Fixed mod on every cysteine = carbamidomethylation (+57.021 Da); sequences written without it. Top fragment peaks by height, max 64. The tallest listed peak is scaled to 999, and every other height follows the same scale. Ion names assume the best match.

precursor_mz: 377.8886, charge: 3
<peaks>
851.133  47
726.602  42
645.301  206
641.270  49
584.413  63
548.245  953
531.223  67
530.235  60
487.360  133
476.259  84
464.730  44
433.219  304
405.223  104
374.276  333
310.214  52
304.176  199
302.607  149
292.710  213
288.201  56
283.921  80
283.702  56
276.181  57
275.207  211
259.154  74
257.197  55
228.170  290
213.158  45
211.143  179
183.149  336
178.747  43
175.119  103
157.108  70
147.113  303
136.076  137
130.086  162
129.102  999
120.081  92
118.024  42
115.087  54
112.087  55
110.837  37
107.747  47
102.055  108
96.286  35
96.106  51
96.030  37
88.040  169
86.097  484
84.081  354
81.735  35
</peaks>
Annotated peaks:
| m/z | ion |
|---|---|
| 147.113 | y1 |
| 275.207 | y2 |
| 374.276 | y3 |
| 487.360 | y4 |
| 584.413 | y5 |
| 292.710 | y5++ |
| 304.176 | b2 |
| 433.219 | b3 |
| 548.245 | b4 |
| 645.301 | b5 |
| 129.102 | y1-H2O |
| 130.086 | y1-NH3 |
| 257.197 | y2-H2O |
| 530.235 | b4-H2O |
| 531.223 | b4-NH3 |
| 276.181 | a2 |
| 405.223 | a3 |
| 183.149 | internal-PI-CO |
| 211.143 | internal-PI |
| 213.158 | internal-IV |
| 228.170 | internal-VK |
| 310.214 | internal-PIV |
| 84.081 | imm K-NH3 |
| 86.097 | imm L/I |
| 88.040 | imm D |
| 102.055 | imm E |
| 112.087 | imm R-NH3 |
| 120.081 | imm F |
Potential peptides:
* RFEDPIVKK - 0.99
Modifications: none
Elemental formula: C52H86N14O14
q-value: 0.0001
Protein match: Endoplasmic reticulum chaperone BIP (ASPBRDRAFT_42852, A0A1L9UIM5)
Protein's organism: Aspergillus brasiliensis
Order not fixed by the main ion series: R1-F2

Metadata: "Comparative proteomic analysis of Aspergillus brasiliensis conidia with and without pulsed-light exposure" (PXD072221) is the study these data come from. Biological source: Aspergillus brasiliensis CBS 101740. Experimental condition: strain: CBS 101740; material: conidia; treatment: untreated control; dose: 0 J/cm2. Digestion of the proteins employed trypsin. Instrument for these spectra: Q Exactive HF.